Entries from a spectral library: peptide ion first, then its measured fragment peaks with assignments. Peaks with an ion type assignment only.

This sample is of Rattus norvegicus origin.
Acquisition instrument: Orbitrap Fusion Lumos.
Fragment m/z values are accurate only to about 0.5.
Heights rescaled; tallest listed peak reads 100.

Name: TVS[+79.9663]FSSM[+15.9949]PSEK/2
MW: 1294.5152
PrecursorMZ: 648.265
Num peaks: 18
129.07 25 y(1)-18
147.03 11 y(1)
173.07 100 a(2)
201.12 28 b(2)
258.12 9 y(2)-18
270.06 14 b(3)-98
276.19 9 y(2)
368.14 8 b(3)
442.26 40 y(4)-18
460.12 46 y(4)
461.09 11 y(4)+i
504.12 10 b(5)-98
606.97 9 y(5)
694.15 7 y(6)
781.24 21 y(7)
933.46 19 b(8)
934.41 14 b(8)+i
997.34 6 y(9)-98
Confidence in the match: probable

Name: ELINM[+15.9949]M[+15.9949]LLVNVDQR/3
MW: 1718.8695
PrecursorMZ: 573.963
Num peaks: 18
157.01 8 y(1)-18
175.05 24 y(1)
243.08 13 b(2)
303.12 100 y(2)
418.13 25 y(3)
470.15 8 b(4)
495.91 11 b(8)(2+)
500.14 8 y(4)-17
517.25 13 y(4)
599.26 41 b(5)-18
625.67 9 y(10)(2+)
631.25 51 y(5)
632.21 20 y(5)+i
713.21 7 y(6)-17
730.28 47 y(6)
731.32 18 y(6)+i
843.34 19 y(7)
844.35 9 y(7)+i
Confidence in the match: confident

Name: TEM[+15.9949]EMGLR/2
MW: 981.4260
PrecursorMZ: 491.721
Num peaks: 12
157.00 12 y(1)-18
158.02 18 y(1)-17
175.04 35 y(1)
203.04 100 a(2)
231.02 32 b(2)
288.18 23 y(2)
345.13 49 y(3)
476.15 92 y(4)
477.21 22 y(4)+i
605.21 86 y(5)
606.25 18 y(5)+i
752.31 21 y(6)
Confidence in the match: confident

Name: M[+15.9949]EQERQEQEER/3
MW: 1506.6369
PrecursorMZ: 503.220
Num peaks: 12
175.06 67 y(1)
249.06 15 a(2)
281.04 100 y(4)(2+)
304.19 55 y(2)
433.15 27 y(3)
487.52 40 y(7)(2+)
552.46 71 y(8)(2+)
561.13 36 y(4)
616.36 78 y(9)(2+)
680.95 63 y(10)(2+)
690.12 17 y(5) or b(5)
818.30 11 y(6) or b(6)
Confidence in the match: confident